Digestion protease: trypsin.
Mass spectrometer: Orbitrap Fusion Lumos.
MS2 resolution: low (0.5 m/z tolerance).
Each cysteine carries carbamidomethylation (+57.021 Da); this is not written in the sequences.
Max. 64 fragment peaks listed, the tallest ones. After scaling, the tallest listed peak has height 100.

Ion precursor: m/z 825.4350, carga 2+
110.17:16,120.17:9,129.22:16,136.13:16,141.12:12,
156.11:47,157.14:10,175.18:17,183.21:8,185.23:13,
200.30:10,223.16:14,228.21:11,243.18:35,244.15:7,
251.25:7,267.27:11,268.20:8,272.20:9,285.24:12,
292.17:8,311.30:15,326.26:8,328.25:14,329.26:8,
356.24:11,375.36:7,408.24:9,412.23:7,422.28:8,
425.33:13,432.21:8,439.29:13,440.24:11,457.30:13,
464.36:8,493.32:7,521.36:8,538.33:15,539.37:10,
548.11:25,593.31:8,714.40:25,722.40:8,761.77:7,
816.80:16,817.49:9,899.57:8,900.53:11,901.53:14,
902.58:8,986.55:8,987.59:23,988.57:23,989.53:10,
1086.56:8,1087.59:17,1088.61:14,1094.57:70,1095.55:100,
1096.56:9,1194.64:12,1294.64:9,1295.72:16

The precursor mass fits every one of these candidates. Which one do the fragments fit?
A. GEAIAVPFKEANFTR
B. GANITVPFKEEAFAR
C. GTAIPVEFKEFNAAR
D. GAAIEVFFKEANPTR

B = GANITVPFKEEAFAR.

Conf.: very strong
What each peak is: 120.17: immonium F, 129.22: b2, 175.18: y1, 228.21: y2-H2O, 243.18: b3, 328.25: a4, 356.24: b4, 375.36: y3-H2O, 439.29: b5-H2O, 457.30: b5, 464.36: y4, 538.33: b6-H2O, 548.11: y9 2+, 593.31: y5, 722.40: y6, 816.80: p-H2O 2+, 1094.57: y9, 1294.64: y11